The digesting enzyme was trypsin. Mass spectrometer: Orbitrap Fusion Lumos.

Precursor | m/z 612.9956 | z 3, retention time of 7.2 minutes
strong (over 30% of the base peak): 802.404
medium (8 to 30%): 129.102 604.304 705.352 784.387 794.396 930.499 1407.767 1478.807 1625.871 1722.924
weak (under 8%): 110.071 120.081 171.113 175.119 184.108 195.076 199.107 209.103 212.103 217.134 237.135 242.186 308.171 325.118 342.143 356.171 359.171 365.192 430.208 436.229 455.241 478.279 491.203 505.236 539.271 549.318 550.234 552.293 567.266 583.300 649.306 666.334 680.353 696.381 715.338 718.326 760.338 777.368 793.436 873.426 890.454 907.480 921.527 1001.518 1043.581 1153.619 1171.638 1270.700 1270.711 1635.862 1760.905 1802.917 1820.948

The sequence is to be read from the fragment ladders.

Precursor m/z 612.9956, charge 3+, neutral mass 1835.965 Da.

y fragments, read from the C-terminus, starting with one water and one proton (19.018):
y1 175.119: +156.101 = R
y ion 505.236: +330.117 = a stretch of undetermined residues
y ion 604.304: +99.068 = V
y ion 705.352: +101.048 = T
y ion 802.404: +97.052 = P
y ion 930.499: +128.095 = K
y ion 1043.581: +113.082 = L/I
y ion 1171.638: +128.057 = Q
y ion 1270.711: +99.073 = V
y ion 1407.767: +137.056 = H
y ion 1478.807: +71.040 = A
y ion 1625.871: +147.064 = F
y ion 1722.924: +97.053 = P
Spacing between the final y ion and MH+: 114.05 = N

b ladder, starting at 1.007 for a proton, read from the N-terminus:
b2 212.103: +211.096 = maybe N + P; order not shown
b3 359.171: +147.068 = F
b4 430.208: +71.037 = A
b5 567.266: +137.058 = H
b6 666.334: +99.068 = V
b7 794.396: +128.062 = Q
b8 907.480: +113.084 = L/I

The steps fix NPFAHVQLKPTV{330.117}R, where a mass stands for residues that they leave open. I and L are not distinguished.

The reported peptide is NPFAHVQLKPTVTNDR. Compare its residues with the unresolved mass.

330.117 = TND (calculated 330.118)
The peptide's calculated mass is 1835.964 Da.

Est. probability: 99%
Annotated peaks:
ion	m/z
H immonium	110.071
F immonium	120.081
int PT-28	171.113
y1	175.119
a2	184.108
b2-17	195.076
int PT	199.107
int AH	209.103
b2	212.103
int HV	237.135
int LK	242.186
int AHV	308.171
b3-17	342.143
int FAH	356.171
b3	359.171
int HVQ	365.192
b4	430.208
int AHVQ	436.229
int FAHV	455.241
int HVQL	478.279
y4	505.236
a5	539.271
int PFAHV	552.293
b5	567.266
y5	604.304
b6-17	649.306
b6	666.334
int PFAHVQ	680.353
y6	705.352
b7-17	777.368
y7-18	784.387
b7	794.396
y7	802.404
b8-17	890.454
b8	907.480
y8	930.499
y9	1043.581
y10	1171.638
y11	1270.711
y12	1407.767
y13	1478.807
y14	1625.871
y15	1722.924